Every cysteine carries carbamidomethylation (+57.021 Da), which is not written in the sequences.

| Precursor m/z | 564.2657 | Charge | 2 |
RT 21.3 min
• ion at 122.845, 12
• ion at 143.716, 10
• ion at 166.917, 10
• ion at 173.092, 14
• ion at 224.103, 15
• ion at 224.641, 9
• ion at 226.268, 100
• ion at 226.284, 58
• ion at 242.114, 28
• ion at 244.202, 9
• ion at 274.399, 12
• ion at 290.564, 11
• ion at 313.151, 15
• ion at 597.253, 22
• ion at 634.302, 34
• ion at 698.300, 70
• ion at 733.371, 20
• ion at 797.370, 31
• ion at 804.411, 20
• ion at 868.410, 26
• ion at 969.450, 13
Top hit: ASTAVTTDM(+15.99)SK (prob. 99%)
Modifications: oxidation on M9; Calculated mass: 1126.5176 Da; Matched intensity: 52%; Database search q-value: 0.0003; Observed mass: 1126.517 Da
Marked peaks: 597.253 = y5, 698.300 = y6, 797.370 = y7, 868.410 = y8, 969.450 = y9, 634.302 = y6-64, 733.371 = y7-64, 804.411 = y8-64, 242.114 = b3-18, 313.151 = b4-18

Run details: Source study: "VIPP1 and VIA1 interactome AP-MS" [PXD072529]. The study's record names Synechocystis sp. PCC 6803 and Chlamydomonas reinhardtii. Experimental condition: extract: co-immunoprecipitation eluate, in-gel trypsin digest. Peptides were generated by digestion with trypsin. Fragmented using HCD.